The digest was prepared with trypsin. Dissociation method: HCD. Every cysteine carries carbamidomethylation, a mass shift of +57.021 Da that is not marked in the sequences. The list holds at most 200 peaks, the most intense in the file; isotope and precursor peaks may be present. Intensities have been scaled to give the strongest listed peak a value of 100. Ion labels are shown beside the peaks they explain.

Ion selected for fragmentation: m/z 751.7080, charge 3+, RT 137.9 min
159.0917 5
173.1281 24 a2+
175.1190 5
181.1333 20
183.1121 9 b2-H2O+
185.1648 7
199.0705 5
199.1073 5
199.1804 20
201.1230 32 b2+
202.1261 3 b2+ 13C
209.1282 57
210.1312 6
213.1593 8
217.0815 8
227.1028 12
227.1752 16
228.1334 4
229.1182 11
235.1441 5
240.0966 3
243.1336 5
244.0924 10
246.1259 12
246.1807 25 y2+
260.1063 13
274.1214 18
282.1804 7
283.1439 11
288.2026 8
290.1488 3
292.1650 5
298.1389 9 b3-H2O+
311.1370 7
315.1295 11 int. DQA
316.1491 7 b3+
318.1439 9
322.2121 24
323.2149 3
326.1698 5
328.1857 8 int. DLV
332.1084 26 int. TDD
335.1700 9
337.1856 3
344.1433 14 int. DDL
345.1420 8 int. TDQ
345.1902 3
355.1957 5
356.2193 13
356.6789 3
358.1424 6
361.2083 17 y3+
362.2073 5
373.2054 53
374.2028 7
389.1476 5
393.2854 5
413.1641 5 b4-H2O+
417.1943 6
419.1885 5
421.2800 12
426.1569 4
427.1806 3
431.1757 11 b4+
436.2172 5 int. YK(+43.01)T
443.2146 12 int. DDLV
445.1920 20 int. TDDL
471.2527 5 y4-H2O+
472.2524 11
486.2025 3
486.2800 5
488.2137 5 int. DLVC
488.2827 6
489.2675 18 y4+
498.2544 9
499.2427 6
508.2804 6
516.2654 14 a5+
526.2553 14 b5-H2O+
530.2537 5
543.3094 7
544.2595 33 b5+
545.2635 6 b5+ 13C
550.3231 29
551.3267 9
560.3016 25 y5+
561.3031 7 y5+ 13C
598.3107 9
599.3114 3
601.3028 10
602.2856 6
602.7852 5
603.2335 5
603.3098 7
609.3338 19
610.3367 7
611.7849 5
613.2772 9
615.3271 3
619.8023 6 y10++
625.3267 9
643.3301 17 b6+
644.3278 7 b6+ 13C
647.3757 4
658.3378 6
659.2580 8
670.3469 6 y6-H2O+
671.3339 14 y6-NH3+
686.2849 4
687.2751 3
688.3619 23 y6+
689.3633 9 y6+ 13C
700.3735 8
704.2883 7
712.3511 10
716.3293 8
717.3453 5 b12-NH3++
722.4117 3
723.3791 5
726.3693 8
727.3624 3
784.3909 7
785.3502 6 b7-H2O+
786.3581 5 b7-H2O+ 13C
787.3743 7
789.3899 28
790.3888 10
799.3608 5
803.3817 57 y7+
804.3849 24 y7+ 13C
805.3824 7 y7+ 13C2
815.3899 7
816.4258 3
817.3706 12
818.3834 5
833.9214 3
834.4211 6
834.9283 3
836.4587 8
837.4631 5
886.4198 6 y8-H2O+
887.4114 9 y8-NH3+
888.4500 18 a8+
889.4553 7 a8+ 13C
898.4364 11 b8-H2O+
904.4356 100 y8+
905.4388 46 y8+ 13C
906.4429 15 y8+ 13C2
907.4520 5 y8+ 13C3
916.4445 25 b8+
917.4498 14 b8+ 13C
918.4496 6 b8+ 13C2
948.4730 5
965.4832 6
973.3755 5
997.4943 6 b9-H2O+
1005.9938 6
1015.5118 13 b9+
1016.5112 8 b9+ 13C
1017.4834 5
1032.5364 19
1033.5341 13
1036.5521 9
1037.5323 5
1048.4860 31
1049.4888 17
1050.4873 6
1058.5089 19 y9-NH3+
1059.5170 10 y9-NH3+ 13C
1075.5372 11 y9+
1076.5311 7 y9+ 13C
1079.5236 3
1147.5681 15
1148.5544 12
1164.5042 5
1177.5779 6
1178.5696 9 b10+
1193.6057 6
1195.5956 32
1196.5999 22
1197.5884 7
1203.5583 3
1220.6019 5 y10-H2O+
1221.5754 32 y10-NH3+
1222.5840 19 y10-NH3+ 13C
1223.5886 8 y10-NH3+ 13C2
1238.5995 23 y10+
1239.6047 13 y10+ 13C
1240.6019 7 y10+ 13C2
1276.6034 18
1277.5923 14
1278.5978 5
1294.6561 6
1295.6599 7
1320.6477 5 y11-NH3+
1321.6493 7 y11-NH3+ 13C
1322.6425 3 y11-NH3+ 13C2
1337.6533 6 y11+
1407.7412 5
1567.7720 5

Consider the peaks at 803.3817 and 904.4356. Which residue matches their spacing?
The residue mass of threonine (T) is 101.0477, which matches the gap of 101.0539.

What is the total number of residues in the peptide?
A total of 19 residues.

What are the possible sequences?
VTDDLVCLVYK(+43.01)TDQAQDVK
Reliability: very strong